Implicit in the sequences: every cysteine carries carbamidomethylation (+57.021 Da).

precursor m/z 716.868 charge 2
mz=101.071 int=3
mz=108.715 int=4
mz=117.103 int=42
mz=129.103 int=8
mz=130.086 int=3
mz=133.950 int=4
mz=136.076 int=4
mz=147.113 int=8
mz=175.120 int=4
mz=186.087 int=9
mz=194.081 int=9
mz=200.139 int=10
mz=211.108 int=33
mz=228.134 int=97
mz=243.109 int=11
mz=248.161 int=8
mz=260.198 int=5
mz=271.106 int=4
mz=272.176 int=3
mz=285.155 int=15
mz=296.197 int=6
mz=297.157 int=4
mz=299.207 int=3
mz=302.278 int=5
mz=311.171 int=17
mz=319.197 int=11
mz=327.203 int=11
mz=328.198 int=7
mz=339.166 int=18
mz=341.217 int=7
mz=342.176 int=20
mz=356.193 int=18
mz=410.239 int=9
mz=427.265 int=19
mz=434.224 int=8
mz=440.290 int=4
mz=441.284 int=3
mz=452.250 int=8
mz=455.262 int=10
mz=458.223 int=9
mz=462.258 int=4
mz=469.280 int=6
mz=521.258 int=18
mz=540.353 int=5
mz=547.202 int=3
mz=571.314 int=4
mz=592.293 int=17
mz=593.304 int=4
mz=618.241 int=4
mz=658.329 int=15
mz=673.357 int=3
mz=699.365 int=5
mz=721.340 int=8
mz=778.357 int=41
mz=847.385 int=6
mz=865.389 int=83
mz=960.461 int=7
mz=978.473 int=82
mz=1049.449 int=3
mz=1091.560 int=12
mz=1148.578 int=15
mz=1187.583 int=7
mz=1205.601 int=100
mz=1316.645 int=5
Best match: VQGGILSGEASDATK
Probability correct: 99%
Monoisotopic mass: 1431.7205 Da; Intensity explained: 76%; Bond coverage: 13 of 14; Protein match: Molecular chaperones GRP78/BiP/KAR2, HSP70 superfamily (HSP, D7FQC8); Protein positions: 400-414; Taxon: Ectocarpus siliculosus; Peptide ends: one end was not made by the enzyme; Stretches of unproven order: V1-Q2
Peak identities:
mz=101.071 int=3 "Q immonium"
mz=108.715 int=4 "unassigned"
mz=117.103 int=42 "unassigned"
mz=129.103 int=8 "y1-H2O"
mz=130.086 int=3 "y1-NH3"
mz=133.950 int=4 "unassigned"
mz=136.076 int=4 "unassigned"
mz=147.113 int=8 "y1"
mz=175.120 int=4 "unassigned"
mz=186.087 int=9 "int(QG)"
mz=194.081 int=9 "unassigned"
mz=200.139 int=10 "a2"
mz=211.108 int=33 "b2-NH3"
mz=228.134 int=97 "b2"
mz=243.109 int=11 "int(QGG)"
mz=248.161 int=8 "y2"
mz=260.198 int=5 "unassigned"
mz=271.106 int=4 "unassigned"
mz=272.176 int=3 "unassigned"
mz=285.155 int=15 "b3"
mz=296.197 int=6 "unassigned"
mz=297.157 int=4 "unassigned"
mz=299.207 int=3 "unassigned"
mz=302.278 int=5 "unassigned"
mz=311.171 int=17 "unassigned"
mz=319.197 int=11 "y3"
mz=327.203 int=11 "unassigned"
mz=328.198 int=7 "unassigned"
mz=339.166 int=18 "unassigned"
mz=341.217 int=7 "int(GGIL)"
mz=342.176 int=20 "b4"
mz=356.193 int=18 "int(QGGI)"
mz=410.239 int=9 "unassigned"
mz=427.265 int=19 "a5"
mz=434.224 int=8 "y4"
mz=440.290 int=4 "unassigned"
mz=441.284 int=3 "unassigned"
mz=452.250 int=8 "unassigned"
mz=455.262 int=10 "b5"
mz=458.223 int=9 "unassigned"
mz=462.258 int=4 "unassigned"
mz=469.280 int=6 "unassigned"
mz=521.258 int=18 "y5"
mz=540.353 int=5 "unassigned"
mz=547.202 int=3 "unassigned"
mz=571.314 int=4 "unassigned"
mz=592.293 int=17 "y6"
mz=593.304 int=4 "unassigned"
mz=618.241 int=4 "unassigned"
mz=658.329 int=15 "y14-H2O 2+"
mz=673.357 int=3 "unassigned"
mz=699.365 int=5 "unassigned"
mz=721.340 int=8 "y7"
mz=778.357 int=41 "y8"
mz=847.385 int=6 "y9-H2O"
mz=865.389 int=83 "y9"
mz=960.461 int=7 "y10-H2O"
mz=978.473 int=82 "y10"
mz=1049.449 int=3 "unassigned"
mz=1091.560 int=12 "y11"
mz=1148.578 int=15 "y12"
mz=1187.583 int=7 "y13-H2O"
mz=1205.601 int=100 "y13"
mz=1316.645 int=5 "unassigned"

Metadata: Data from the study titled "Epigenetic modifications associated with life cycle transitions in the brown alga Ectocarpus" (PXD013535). Sample from Ectocarpus siliculosus. Recorded for this sample: strain: Ec32; material: histones from isolated nuclei; extract: acid-extracted histones, SDS-PAGE gel band, protease digest. The proteins were cleaved with trypsin. How were the spectra acquired? On Q Exactive HF-X, using HCD.